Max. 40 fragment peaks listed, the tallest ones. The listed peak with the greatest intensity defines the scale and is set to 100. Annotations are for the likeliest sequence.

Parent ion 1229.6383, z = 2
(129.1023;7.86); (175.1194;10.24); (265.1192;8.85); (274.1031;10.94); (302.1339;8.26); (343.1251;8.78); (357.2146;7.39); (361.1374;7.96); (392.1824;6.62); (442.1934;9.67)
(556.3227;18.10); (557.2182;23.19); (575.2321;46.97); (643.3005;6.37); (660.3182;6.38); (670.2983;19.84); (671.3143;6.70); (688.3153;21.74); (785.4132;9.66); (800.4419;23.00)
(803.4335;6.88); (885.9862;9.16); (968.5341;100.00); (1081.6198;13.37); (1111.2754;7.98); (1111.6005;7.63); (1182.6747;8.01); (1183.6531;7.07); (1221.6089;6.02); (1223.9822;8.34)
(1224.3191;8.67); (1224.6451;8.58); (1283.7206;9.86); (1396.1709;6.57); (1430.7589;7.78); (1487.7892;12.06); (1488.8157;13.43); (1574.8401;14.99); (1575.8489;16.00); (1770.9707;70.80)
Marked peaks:
m/z 968.5341: y9
m/z 1770.9707: y17
m/z 575.2321: b6
m/z 557.2182: b6-H2O
m/z 800.4419: y7
m/z 688.3153: b7
m/z 670.2983: b7-H2O
m/z 556.3227: y5
m/z 1575.8489: y15 iso1
m/z 1574.8401: y15
m/z 1081.6198: y10
m/z 1487.7892: y14
m/z 274.1031: b3
m/z 175.1194: y1
m/z 1283.7206: y12
m/z 442.1934: b5-H2O
m/z 885.9862: y17++
m/z 343.1251: b4-H2O
m/z 302.1339: internal-SVD
m/z 1182.6747: y11
m/z 361.1374: b4
m/z 1430.7589: y13
m/z 660.3182: a7
Shortlist:
  SGESVDIPVSGFTTLPAPFPVNAR: 99%
PTMs: none | Elemental formula: C111H172N28O35 | Monoisotopic mass: 2457.2540 Da | Error: +3.3 ppm | Explained intensity: 78% | Cleavages seen: 14 of 23 | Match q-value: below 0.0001 | Protein match: Conserved repeat domain protein (Celly_1319, F0RHA5) | Neutral mass: 2457.262 Da | Residues whose order the peaks leave open: S1-E3, V5-D6, P8-V9, P16-A17, P18-F19, P20-A23

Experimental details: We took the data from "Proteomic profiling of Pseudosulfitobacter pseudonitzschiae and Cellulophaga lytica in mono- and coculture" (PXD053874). The study covers Cellulophaga lytica and Pseudosulfitobacter pseudonitzschiae. Sample details: material: cells from agar colonies; medium: RMAR agar (1.2% agar). Enzyme: trypsin. The instrument in this experiment was Orbitrap Exploris 480; ions were fragmented by HCD.